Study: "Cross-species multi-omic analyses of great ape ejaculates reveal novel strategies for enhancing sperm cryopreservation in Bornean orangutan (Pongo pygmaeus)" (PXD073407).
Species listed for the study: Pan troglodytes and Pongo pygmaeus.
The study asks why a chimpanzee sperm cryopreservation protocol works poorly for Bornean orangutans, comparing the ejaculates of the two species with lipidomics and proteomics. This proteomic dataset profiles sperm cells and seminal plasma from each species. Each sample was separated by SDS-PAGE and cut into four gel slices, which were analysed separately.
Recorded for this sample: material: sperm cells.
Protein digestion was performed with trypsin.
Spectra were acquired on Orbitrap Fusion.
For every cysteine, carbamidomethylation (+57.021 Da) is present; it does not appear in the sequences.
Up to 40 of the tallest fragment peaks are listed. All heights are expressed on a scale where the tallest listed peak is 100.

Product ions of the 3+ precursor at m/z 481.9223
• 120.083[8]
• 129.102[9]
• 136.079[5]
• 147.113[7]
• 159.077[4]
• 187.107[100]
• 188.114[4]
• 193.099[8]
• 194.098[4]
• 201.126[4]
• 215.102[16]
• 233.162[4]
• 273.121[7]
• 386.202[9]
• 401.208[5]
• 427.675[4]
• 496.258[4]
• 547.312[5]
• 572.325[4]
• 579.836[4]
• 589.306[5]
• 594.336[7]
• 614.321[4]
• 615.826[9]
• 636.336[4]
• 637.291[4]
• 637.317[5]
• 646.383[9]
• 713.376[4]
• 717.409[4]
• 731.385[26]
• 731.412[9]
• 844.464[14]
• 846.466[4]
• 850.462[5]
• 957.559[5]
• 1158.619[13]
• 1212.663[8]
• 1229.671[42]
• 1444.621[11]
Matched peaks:
120.08,immonium F
129.10,y1-H2O
147.11,y1
159.08,int AS
187.11,a2
215.10,b2
273.12,int ASN
386.20,int ASNL
594.34,y5
713.38,b7
731.39,y6
844.46,y7
957.56,y8
1158.62,y10
1229.67,y11
ID: DVASNLIHVNFSK
Match confidence: confident
PTMs: none
Formula: C64H102N18O20
Calculated mass: 1442.7518 Da
Measured neutral mass: 1442.745 Da